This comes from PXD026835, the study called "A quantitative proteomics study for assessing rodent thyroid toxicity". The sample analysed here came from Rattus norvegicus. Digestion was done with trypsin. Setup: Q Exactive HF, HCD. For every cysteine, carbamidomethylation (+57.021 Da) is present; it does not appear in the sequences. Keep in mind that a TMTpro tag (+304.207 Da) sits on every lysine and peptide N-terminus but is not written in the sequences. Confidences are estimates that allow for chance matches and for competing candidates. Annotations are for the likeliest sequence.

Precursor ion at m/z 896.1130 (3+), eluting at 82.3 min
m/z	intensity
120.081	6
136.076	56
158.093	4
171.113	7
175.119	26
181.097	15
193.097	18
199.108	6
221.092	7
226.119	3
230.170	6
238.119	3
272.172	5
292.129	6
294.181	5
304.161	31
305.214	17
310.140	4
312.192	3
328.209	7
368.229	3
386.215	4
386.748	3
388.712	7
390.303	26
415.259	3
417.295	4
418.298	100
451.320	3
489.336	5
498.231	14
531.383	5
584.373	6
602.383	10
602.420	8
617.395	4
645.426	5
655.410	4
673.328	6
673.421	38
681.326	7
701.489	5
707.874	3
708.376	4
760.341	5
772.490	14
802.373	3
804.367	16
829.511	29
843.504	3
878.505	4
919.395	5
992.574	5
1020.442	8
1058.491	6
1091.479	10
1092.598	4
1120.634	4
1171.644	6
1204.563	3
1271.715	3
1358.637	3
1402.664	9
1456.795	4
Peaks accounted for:
ion	m/z
imm. F	120.08
imm. Y	136.08
y1-NH3	158.09
y1	175.12
intact tag	305.21
y3	386.22
y6 2+	388.71
b4	802.37
Candidate sequences:
1) SCYSLADQLELNPDFSRPNR | 0.60
Measured neutral mass: 2685.317 Da